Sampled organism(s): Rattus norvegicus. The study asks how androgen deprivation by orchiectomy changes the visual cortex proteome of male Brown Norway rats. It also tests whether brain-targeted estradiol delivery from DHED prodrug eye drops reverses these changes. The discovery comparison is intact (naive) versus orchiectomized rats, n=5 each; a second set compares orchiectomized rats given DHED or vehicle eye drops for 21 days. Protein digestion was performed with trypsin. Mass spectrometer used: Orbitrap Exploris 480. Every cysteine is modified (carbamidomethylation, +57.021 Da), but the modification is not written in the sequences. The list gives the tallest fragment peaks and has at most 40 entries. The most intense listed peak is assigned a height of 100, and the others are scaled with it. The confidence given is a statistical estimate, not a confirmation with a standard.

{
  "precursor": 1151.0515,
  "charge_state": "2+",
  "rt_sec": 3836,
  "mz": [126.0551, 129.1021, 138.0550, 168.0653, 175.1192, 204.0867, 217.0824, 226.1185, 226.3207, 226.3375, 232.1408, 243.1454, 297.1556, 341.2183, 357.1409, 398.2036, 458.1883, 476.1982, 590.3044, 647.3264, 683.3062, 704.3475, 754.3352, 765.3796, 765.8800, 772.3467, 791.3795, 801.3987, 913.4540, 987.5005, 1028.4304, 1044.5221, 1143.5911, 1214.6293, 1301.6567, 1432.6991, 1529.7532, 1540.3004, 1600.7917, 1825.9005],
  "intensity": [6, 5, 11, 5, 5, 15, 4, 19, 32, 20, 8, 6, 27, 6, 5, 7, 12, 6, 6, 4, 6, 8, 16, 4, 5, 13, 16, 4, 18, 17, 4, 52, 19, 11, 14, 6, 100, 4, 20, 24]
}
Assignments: 175.1192 [y1 +R], 232.1408 [y2 +G], 590.3044 [y6], 647.3264 [y7 +G], 704.3475 [y8 +G], 791.3795 [y9 +S], 987.5005 [y11 +PV], 1044.5221 [y12 +G], 1143.5911 [y13 +V], 1214.6293 [y14 +A], 1301.6567 [y15 +S], 1432.6991 [y16 +M], 1529.7532 [y17 +P], 765.3796 [y17^2], 1600.7917 [y18 +A], 1825.9005 [y20 +PQ], 913.4540 [y20^2], 476.1982 [b5], 772.3467 [b8 +PQA], 357.1409 [b4-18], 458.1883 [b5-18], 683.3062 [b7-18], 754.3352 [b8-18], 217.0824 [SE internal], 226.1185 [PQ internal], 297.1556 [PQA internal], 398.2036 [TPQA internal], 765.8800 [y17^2 M+1]
Peptide matches:
1. TGSETPQAPMSAVGPVSGGPGGFGR | 0.99
Calculated monoisotopic mass: 2300.0855 Da; Precursor error: +1.3 ppm; Neutral mass: 2300.088 Da